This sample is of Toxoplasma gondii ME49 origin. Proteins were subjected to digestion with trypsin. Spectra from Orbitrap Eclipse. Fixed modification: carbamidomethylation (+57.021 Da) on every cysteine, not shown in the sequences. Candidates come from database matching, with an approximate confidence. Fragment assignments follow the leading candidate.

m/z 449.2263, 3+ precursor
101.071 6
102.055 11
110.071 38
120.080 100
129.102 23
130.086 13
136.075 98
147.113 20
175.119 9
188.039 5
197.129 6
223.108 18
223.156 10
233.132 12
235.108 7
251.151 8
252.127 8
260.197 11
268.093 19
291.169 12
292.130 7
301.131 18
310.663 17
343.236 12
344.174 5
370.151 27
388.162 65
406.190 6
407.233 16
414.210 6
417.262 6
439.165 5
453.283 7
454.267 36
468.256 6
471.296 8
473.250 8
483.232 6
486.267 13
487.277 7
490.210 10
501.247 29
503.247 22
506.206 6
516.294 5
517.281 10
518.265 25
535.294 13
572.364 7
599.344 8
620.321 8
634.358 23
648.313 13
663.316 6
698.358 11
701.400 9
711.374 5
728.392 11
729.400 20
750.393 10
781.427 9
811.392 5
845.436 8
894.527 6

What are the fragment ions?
{"101.071": "Imm-Q", "110.071": "Imm-H", "120.080": "Imm-F", "129.102": "y1-H2O", "130.086": "y1-NH3", "136.075": "Imm-Y", "147.113": "y1", "223.108": "a2", "223.156": "internal HI-CO", "251.151": "internal HI", "260.197": "y2", "292.130": "internal YQ", "301.131": "internal YH", "343.236": "y3-CH4SO", "370.151": "b3-H2O", "388.162": "b3", "406.190": "b6^2+", "407.233": "y3", "439.165": "internal YQM[+15.9949]", "471.296": "y4-CH4SO", "473.250": "a4", "483.232": "b4-H2O", "501.247": "b4", "517.281": "y4-H2O", "518.265": "y4-NH3", "535.294": "y4", "620.321": "a5", "634.358": "y5-CH4SO", "648.313": "b5", "698.358": "y5", "781.427": "y6-CH4SO", "811.392": "b6", "845.436": "y6"}

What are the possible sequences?
SYHIFYQM[+15.9949]IK (confident, 99%)